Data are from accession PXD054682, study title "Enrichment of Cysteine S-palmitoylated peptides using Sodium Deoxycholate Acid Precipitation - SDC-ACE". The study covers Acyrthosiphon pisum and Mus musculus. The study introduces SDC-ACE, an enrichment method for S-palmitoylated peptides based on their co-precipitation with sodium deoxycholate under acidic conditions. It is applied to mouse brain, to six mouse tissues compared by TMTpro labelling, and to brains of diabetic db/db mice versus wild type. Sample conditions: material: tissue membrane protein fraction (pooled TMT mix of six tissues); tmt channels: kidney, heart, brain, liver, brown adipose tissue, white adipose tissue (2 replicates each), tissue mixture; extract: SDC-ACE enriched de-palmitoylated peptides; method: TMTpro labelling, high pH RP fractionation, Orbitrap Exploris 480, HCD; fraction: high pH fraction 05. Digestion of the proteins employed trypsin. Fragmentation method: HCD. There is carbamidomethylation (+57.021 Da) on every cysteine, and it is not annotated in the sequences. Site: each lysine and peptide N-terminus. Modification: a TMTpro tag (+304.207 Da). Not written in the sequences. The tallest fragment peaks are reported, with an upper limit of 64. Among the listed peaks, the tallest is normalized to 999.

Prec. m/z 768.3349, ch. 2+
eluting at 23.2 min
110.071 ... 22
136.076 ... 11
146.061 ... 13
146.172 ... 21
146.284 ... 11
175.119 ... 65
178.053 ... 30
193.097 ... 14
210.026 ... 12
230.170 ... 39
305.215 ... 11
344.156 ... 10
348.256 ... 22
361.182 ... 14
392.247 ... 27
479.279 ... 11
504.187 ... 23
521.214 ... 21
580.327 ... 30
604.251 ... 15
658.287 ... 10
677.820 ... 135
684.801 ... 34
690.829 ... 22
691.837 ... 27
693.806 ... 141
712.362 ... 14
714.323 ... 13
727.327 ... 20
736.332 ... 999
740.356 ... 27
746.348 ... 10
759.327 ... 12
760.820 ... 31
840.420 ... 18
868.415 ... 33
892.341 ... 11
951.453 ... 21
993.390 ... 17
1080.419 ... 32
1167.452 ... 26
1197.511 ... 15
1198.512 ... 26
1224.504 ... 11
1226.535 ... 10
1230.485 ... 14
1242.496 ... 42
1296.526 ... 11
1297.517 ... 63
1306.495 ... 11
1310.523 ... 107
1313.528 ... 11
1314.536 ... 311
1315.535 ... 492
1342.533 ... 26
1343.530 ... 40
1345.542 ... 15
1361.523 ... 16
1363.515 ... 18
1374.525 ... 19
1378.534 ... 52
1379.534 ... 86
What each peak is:
175.119 → y1 +R
361.182 → y3 +GE
521.214 → y4 +C
392.247 → b1 +S
479.279 → b2 +S
580.327 → b3 +T
740.356 → b4 +C
868.415 → b5 +Q
344.156 → y3-NH3
504.187 → y4-NH3
604.251 → y5-CH4SO
892.341 → y7-CH4SO
993.390 → y8-CH4SO
1080.419 → y9-CH4SO
951.453 → b6-CH4SO
1343.530 → b9-H2O
712.362 → a4
840.420 → a5
736.332 → p-CH4SO++
759.327 → p-H2O++
305.215 → tag ion
Hits:
1. SSTCQM(+15.99)CGER	0.90
PTMs: oxidation on M6 | Chemical formula: C51[13C]7H99N17[15N]2O23S3 | Calculated mass: 1534.6499 Da | Error: +3.5 ppm | Explained intensity: 42% | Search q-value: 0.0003 | Protein: Tetraspanin-31 (Tspan31, Q9CQ88) | Residues: 154-163 | Protein's organism: Mus musculus | Measured neutral mass: 1534.655 Da